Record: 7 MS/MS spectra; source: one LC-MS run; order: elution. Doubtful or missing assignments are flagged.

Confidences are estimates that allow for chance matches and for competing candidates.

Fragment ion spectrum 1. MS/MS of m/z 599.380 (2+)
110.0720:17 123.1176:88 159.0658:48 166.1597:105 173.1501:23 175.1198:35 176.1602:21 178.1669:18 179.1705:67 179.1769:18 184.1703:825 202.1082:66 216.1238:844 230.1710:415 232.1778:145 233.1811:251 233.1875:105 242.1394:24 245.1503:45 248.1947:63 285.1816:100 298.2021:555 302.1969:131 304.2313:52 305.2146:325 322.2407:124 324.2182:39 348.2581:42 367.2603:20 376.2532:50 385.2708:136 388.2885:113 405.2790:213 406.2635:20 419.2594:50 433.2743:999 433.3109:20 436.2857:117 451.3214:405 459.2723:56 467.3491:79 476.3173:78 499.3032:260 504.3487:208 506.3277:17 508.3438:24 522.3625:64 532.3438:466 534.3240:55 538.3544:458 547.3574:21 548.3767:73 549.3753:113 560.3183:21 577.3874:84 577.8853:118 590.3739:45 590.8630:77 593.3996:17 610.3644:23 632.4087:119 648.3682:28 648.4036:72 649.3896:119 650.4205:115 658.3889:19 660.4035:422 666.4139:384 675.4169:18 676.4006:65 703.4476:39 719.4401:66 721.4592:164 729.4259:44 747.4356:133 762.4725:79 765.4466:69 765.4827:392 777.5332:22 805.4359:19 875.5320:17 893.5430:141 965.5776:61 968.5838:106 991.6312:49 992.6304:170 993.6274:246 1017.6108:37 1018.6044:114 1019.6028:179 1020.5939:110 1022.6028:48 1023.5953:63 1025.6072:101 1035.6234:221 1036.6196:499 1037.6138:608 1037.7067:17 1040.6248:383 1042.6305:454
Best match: unidentified
Neutral mass: 1196.745 Da

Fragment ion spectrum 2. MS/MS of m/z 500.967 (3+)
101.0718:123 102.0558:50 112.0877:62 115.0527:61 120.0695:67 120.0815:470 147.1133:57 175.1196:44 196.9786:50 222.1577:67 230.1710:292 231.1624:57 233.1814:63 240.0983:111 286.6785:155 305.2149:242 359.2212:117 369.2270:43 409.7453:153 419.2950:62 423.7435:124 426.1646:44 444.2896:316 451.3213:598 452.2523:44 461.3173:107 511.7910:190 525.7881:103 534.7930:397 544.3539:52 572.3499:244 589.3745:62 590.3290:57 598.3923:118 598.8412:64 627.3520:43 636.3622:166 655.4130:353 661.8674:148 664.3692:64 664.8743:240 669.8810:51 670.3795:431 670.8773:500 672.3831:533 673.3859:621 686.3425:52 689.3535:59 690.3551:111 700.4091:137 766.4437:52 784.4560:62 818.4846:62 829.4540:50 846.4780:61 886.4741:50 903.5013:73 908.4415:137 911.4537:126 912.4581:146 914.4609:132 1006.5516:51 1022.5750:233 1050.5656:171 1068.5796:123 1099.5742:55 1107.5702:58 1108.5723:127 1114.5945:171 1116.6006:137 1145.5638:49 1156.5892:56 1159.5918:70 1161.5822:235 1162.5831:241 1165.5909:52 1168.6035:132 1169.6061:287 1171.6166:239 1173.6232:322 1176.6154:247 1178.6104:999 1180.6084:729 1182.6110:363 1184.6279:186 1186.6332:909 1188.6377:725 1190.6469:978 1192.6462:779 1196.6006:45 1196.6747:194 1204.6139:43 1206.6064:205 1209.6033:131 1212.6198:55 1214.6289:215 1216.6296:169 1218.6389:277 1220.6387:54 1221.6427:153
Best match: (tmtpro)-RQQEGFK(tmtpro)
How sure: 99%
Neutral mass: 1499.879 Da
Residues the ladder does not order: none
Assigned peaks: y1 at 451.32; y2 at 598.39; y3 at 655.41; y4 at 784.46; b1 at 461.32; b1²⁺ at 231.16; b2 at 589.37; b3²⁺ at 359.22; b4 at 846.48; b4²⁺ at 423.74; b5 at 903.50; b5²⁺ at 452.25; b6 at 1050.57; b6²⁺ at 525.79; y4-H2O at 766.44; b2-NH3 at 572.35; b2-NH3²⁺ at 286.68; b3-NH3 at 700.41; b4-NH3 at 829.45; b5-NH3 at 886.47; a4 at 818.48; a6 at 1022.58; imm(Q) at 101.07; imm(E) at 102.06; imm(R-NH3) at 112.09; imm(F) at 120.08; intact tag at 305.21

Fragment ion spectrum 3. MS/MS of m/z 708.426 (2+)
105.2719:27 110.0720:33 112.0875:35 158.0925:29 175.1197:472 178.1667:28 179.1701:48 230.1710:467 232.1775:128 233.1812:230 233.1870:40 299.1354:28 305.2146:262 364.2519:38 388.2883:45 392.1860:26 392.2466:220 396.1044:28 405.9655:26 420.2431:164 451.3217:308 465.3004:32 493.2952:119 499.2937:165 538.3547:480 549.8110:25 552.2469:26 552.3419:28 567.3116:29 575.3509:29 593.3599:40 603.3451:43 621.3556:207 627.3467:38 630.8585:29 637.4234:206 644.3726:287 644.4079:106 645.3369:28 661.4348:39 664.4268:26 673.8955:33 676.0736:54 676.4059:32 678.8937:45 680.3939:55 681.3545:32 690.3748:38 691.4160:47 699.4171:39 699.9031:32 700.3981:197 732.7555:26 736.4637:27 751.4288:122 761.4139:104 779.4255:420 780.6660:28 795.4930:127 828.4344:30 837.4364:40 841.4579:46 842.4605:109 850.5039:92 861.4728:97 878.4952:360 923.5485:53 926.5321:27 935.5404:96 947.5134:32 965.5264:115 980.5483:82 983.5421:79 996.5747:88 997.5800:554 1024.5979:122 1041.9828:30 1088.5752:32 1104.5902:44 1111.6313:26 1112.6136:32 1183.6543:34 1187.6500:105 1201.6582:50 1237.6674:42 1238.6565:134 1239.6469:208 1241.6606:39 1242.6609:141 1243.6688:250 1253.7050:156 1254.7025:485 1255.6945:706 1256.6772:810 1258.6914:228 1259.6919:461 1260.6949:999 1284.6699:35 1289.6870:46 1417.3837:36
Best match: (tmtpro)-STQGRMK(tmtpro)
How sure: 30%
Other contenders: none of these [70%]
Neutral mass: 1414.837 Da
Assigned peaks: y1 at 451.32; y4 at 795.49; y5 at 923.55; y6 at 1024.60; b1 at 392.25; b2 at 493.30; b3 at 621.36; b6 at 965.53; b3-H2O at 603.35; b6-H2O at 947.51; a1 at 364.25; a2 at 465.30; a3 at 593.36; p-H2O²⁺ at 699.42; p-NH3²⁺ at 699.90; imm(R-NH3) at 112.09; intact tag at 305.21

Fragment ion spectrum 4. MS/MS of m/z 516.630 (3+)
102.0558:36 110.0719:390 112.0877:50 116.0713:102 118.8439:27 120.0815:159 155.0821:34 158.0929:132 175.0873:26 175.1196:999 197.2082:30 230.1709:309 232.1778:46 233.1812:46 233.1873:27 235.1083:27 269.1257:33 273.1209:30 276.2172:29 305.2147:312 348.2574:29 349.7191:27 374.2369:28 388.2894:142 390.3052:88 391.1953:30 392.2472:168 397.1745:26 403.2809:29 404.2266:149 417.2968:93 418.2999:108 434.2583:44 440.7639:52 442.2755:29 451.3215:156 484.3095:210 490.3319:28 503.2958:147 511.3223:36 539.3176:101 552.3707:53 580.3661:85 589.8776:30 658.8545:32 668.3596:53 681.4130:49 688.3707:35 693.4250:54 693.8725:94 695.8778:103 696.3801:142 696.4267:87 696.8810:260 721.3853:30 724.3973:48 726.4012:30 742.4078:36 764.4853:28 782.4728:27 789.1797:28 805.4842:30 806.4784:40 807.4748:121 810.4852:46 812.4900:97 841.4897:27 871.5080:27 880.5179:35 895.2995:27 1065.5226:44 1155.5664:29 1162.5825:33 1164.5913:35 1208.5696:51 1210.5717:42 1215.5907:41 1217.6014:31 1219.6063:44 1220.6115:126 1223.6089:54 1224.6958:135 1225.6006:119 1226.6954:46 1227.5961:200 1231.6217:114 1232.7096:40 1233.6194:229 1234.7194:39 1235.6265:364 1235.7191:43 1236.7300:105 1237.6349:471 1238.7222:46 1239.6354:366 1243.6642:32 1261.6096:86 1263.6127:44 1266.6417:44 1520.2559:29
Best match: (tmtpro)-SFEGK(tmtpro)TDR
How sure: 90%
Neutral mass: 1546.868 Da
Residues the ladder does not order: G4-K5, T6-D7
Assigned peaks: y1 at 175.12; y3 at 391.20; y5 at 880.52; y5²⁺ at 440.76; b1 at 392.25; b2 at 539.32; b3 at 668.36; y1-NH3 at 158.09; y2-NH3 at 273.12; y4-H2O at 805.48; y4-NH3 at 806.48; a2 at 511.32; imm(E) at 102.06; imm(R-NH3) at 112.09; imm(F) at 120.08; intact tag at 305.21

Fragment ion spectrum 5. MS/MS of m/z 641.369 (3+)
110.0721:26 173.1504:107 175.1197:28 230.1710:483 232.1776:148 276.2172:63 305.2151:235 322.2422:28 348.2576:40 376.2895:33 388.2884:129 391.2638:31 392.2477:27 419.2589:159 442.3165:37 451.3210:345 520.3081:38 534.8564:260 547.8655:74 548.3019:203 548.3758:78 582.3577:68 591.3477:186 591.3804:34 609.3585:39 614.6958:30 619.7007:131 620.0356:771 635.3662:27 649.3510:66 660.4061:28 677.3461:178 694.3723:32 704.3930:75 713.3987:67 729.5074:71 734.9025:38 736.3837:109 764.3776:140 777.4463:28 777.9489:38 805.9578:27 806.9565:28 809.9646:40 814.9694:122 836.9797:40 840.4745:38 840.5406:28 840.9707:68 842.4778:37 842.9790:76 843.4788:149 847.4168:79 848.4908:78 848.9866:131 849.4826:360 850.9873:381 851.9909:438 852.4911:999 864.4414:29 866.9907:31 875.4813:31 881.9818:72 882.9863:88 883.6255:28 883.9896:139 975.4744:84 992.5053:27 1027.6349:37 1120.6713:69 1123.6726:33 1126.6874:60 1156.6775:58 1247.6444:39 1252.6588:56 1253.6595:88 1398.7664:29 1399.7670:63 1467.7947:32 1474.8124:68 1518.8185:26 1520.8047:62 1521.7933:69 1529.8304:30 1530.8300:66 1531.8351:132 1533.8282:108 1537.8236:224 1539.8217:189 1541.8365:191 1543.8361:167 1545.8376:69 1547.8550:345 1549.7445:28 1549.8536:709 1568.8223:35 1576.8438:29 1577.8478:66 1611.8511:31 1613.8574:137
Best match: (tmtpro)-NEESM(ox)QK(tmtpro)K(tmtpro)
How sure: 90%
Neutral mass: 1921.085 Da
Residues the ladder does not order: M5-Q6
Assigned peaks: y1 at 451.32; y2 at 883.63; y2²⁺ at 442.32; b1 at 419.26; b2 at 548.30; b3 at 677.35; b4 at 764.38; b5-CH4SO at 847.42; b6-CH4SO at 975.47; a1 at 391.26; a2 at 520.31; a3 at 649.35; a4 at 736.38; p-CH4SO³⁺ at 620.04; p-H2O³⁺ at 635.37; intact tag at 305.22

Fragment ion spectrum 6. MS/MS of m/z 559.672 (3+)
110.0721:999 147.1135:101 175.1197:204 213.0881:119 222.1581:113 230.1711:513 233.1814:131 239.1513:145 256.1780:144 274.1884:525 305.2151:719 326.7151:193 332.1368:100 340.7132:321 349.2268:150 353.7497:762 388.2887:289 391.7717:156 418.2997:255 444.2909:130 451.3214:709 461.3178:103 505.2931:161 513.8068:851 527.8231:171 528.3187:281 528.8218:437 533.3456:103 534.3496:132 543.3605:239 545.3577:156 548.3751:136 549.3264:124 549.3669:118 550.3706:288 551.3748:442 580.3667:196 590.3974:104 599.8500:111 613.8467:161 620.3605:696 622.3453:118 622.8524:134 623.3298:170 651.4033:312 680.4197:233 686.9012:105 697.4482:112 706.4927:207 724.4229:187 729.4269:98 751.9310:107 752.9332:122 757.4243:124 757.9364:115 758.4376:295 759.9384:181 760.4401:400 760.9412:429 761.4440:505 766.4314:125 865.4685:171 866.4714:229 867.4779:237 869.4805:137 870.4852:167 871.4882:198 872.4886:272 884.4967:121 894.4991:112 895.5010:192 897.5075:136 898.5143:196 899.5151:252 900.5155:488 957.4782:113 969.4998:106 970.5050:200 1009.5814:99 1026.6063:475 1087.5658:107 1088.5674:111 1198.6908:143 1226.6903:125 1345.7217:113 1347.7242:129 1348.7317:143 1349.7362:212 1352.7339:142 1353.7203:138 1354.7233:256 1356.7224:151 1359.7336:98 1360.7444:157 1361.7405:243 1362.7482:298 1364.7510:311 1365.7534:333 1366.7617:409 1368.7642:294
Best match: no confident match
Neutral mass: 1675.994 Da

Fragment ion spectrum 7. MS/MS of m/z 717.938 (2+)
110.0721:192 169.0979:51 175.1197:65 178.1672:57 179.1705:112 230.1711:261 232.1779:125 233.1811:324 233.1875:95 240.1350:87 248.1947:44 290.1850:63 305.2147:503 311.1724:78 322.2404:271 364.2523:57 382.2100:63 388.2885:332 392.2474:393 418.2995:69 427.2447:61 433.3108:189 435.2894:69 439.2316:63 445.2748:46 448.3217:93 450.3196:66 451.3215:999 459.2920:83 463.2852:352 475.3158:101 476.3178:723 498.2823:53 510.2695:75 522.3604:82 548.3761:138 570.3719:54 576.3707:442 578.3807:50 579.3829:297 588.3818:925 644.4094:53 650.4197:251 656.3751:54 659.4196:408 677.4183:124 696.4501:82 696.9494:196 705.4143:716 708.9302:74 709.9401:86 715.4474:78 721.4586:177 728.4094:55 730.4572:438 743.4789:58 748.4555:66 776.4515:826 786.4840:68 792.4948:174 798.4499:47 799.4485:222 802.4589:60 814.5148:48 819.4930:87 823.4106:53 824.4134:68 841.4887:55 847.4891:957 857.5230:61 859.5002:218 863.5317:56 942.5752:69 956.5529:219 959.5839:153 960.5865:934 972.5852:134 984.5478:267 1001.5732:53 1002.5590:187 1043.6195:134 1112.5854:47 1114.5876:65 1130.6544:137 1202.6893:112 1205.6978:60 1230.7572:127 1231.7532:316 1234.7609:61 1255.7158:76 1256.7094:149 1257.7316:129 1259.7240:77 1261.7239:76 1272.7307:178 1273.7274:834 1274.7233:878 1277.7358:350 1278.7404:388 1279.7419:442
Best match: (tmtpro)-SALEAAHK(tmtpro)
How sure: 99%
Neutral mass: 1433.861 Da
Residues the ladder does not order: none
Assigned peaks: y1 at 451.32; y2 at 588.38; y3 at 659.42; y4 at 730.46; y5 at 859.50; y6 at 972.59; y7 at 1043.62; b1 at 392.25; b2 at 463.29; b3 at 576.37; b4 at 705.41; b5 at 776.45; b6 at 847.49; b7 at 984.55; y1-H2O at 433.31; y2-H2O at 570.37; y5-H2O at 841.49; b2-H2O at 445.27; a1 at 364.25; a2 at 435.29; a3 at 548.38; a4 at 677.42; a5 at 748.46; a6 at 819.49; a7 at 956.55; p-H2O²⁺ at 708.93; imm(H) at 110.07; intact tag at 305.21

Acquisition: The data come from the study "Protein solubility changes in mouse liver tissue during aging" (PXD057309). Sampled organism(s): Mus musculus. Recorded for this sample: run type: fraction series; material: liver; fraction: 40. The protease here was trypsin. The spectra come from Orbitrap Exploris 480, and fragmentation was by HCD.